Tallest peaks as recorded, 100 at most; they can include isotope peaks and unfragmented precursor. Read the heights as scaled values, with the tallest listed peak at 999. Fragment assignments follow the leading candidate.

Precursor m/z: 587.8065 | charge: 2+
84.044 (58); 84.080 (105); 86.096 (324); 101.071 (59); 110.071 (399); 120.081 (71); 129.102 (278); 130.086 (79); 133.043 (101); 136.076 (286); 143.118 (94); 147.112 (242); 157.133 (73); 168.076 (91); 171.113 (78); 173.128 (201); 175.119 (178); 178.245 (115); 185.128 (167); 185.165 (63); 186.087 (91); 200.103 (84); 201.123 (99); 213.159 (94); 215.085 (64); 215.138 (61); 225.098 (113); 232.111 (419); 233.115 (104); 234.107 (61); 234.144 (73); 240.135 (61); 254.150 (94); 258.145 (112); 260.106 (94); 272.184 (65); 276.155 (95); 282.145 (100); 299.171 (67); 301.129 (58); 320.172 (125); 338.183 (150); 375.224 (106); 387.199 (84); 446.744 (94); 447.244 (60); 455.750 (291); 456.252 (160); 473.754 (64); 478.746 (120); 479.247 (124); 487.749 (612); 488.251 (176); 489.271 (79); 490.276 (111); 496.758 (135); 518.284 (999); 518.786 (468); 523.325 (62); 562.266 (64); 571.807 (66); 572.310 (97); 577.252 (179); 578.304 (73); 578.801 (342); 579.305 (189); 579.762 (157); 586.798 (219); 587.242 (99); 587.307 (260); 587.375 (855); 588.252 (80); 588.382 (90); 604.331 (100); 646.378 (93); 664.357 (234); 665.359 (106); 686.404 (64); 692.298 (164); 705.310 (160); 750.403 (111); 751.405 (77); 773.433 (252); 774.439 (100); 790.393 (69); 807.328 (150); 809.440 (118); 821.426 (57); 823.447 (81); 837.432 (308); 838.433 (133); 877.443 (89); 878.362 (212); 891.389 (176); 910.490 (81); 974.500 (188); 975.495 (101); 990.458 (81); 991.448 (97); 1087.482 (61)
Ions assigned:
- 175.119: y1+ +R
- 750.403: y6+
- 837.432: y7+ +S
- 974.500: y8+ +H
- 487.749: y8++
- 201.123: b2+ +TV
- 338.183: b3+ +H
- 686.404: y6-CH4SO+
- 773.433: y7-CH4SO+
- 910.490: y8-CH4SO+
- 455.750: y8-CH4SO++
- 478.746: y8-H2O++
- 320.172: b3-H2O+
- 173.128: a2+
- 578.801: prec-H2O++
- 86.096: immonium L/I
- 110.071: immonium H
- 456.252: y8-CH4SO++ iso1
- 479.247: y8-H2O++ iso1
- 488.251: y8++ iso1
- 579.305: prec-H2O++ iso1
- 751.405: y6+ iso1
- 774.439: y7-CH4SO+ iso1
- 838.433: y7+ iso1
Peptide matches: {"TVHSLLM(ox)AMR": "50%", "TVHSLLMAM(ox)R": "45%"}
These differ only in where the modification sits.
Source protein: Aspartate carbamoyltransferase (pyrB, A0A2A6ECV3) | Precursor neutral mass: 1173.598 Da

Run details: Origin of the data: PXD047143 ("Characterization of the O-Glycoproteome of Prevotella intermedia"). Biological source: Prevotella intermedia ATCC 25611 = DSM 20706. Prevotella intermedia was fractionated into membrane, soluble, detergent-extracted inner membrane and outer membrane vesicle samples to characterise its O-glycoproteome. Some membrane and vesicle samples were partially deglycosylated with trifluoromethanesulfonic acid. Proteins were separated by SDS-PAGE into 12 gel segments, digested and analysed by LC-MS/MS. Conditions of this sample: strain: ATCC 25611. The protein sample was treated with trypsin for digestion. Instrument of acquisition: Orbitrap Fusion Lumos.